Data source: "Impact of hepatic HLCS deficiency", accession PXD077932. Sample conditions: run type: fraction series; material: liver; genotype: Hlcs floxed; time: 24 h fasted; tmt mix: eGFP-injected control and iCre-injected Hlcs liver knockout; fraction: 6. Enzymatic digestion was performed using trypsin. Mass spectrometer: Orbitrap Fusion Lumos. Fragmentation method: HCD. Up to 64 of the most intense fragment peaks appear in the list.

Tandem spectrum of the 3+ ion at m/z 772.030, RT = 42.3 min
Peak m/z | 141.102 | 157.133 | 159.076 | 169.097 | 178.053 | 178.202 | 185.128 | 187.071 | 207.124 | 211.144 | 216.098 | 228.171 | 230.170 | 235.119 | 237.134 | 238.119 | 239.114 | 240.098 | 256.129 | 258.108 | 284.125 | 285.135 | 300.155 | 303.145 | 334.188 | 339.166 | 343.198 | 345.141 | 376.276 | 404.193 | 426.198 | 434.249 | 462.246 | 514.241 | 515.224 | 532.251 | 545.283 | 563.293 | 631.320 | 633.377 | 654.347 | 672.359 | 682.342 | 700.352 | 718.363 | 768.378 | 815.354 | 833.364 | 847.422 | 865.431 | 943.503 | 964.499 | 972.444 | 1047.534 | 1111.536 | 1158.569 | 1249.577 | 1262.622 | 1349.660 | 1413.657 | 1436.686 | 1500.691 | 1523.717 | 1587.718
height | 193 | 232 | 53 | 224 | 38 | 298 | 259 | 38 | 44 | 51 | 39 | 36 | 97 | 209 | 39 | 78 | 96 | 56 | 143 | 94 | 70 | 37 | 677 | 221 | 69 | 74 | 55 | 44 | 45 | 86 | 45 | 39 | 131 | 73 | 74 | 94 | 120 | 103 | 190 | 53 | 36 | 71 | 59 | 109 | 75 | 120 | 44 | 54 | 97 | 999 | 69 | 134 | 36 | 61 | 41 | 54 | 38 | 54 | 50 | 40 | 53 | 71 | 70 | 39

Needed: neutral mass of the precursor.
2313.068 Da, from (m/z − 1.00728) × 3.

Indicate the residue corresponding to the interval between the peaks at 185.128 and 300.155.
That is a gap of 115.027, so it matches aspartate (D) (residue mass 115.027).

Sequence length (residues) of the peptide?
It has 22 residues.

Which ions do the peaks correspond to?
303.15 = y2 +HF | 404.19 = y3 +T | 532.25 = y4 +Q | 631.32 = y5 +V | 768.38 = y6 +H | 865.43 = y7 +P | 964.50 = y8 +V | 1111.54 = y9 +M[Oxidation] | 1413.66 = y12 +SSQ | 1500.69 = y13 +S | 1587.72 = y14 +S | 972.44 = y18(2+) | 185.13 = b2 +LA | 300.16 = b3 +D | 285.14 = y2-18 | 514.24 = y4-18 | 515.22 = y4-17 | 847.42 = y7-18 | 1047.53 = y9-64 | 1262.62 = y11-64 | 1349.66 = y12-64 | 1436.69 = y13-64 | 1523.72 = y14-64 | 157.13 = a2 | 141.10 = internal-AP-28 | 159.08 = internal-AS | 169.10 = internal-AP | 187.07 = internal-AD | 207.12 = internal-PH-28 | 216.10 = internal-SQ | 235.12 = internal-PH | 237.13 = internal-HV | 238.12 = internal-PAS-18 | 239.11 = internal-TH | 256.13 = internal-PAS | 258.11 = internal-ADA | 284.13 = internal-DAP | 334.19 = internal-VPH | 462.25 = internal-PHVQ | 563.29 = internal-PHVQT | 700.35 = internal-PHVQTH

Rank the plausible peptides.
#1 LADAPASTSSSSQM[Oxidation]VPHVQTHF - secure

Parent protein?
Myotubularin (Mtm1, Q9Z2C5), residues 582 to 603.

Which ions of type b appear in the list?
b2 and b3.